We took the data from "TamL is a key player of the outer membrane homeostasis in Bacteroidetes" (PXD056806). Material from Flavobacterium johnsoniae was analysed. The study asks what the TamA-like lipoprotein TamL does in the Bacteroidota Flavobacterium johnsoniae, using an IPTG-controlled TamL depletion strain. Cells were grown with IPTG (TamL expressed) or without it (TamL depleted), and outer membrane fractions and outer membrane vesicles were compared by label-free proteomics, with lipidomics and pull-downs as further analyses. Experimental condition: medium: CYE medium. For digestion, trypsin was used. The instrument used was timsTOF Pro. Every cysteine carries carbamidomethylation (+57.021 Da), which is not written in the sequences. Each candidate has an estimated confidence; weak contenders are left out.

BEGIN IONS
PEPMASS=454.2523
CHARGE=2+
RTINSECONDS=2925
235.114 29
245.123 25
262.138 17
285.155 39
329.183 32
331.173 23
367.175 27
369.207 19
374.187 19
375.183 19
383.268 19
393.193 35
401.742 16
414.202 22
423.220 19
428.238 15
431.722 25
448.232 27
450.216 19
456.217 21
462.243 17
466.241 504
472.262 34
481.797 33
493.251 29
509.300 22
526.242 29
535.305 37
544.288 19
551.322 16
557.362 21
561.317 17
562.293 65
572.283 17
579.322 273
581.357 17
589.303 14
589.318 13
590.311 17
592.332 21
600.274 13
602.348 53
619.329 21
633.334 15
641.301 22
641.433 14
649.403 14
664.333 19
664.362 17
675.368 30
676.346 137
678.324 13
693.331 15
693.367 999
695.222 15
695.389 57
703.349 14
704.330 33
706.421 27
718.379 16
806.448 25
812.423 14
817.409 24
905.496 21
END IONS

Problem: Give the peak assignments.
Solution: 466.24 -> y4; 579.32 -> y5 +I; 693.37 -> y6 +N; 806.45 -> y7 +L; 329.18 -> b3 +TLN; 245.12 -> y2-NH3; 448.23 -> y4-H2O; 561.32 -> y5-H2O; 562.29 -> y5-NH3; 675.37 -> y6-H2O; 676.35 -> y6-NH3; 285.16 -> int NIG

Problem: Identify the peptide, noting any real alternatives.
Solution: TLNIGFSR
Posterior probability: 0.99

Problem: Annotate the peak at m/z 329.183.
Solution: The ion at m/z 329.183 is b3, corresponding to the first 3 residues (TLN), charge 1+.

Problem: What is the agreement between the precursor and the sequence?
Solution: The error is -2.5 ppm relative to the theoretical m/z of 454.2534.

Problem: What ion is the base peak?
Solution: m/z 693.367 = y6; the last 6 residues (NIGFSR), charge 1+.